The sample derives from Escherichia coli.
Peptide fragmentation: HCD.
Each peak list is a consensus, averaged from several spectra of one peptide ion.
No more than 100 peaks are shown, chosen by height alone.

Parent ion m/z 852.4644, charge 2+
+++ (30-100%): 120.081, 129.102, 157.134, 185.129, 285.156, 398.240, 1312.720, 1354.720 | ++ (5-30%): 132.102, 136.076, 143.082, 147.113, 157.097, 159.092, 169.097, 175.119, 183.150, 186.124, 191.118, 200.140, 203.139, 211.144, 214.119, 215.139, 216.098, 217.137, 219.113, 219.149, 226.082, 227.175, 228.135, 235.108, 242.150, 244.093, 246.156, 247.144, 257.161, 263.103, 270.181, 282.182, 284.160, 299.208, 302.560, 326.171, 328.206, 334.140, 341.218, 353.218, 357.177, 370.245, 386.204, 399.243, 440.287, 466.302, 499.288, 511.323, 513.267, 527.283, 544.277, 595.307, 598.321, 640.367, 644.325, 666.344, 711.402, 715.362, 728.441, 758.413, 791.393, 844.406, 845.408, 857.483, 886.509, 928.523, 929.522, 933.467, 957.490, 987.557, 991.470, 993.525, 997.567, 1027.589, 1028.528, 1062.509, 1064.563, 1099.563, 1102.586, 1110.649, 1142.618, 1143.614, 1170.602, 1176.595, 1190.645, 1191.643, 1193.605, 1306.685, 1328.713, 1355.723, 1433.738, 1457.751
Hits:
1. AIAAAIEAGKTLEDFAI, near certain
PTMs: none
Molecular formula: C77H126N18O25
Monoisotopic mass: 1702.9142 Da
Stretches of unproven order: A1-I2, G9-T11, E13-D14
Labelled peaks:
y1: 132.102
y2: 203.139
y9: 993.525
y10: 1064.563
y11: 1193.605
y12: 1306.685
b2: 185.129
b5: 398.240
b6: 511.323
b7: 640.367
b8: 711.402
b11: 997.567
b11++: 499.288
b12: 1110.649
b14: 1354.720
a2: 157.134
a5: 370.245
int AAA: 214.119
int AGK: 257.161
int DFA: 334.140
int EAGK: 386.204
immonium F: 120.081
b5 13C: 399.243
b14 13C: 1355.723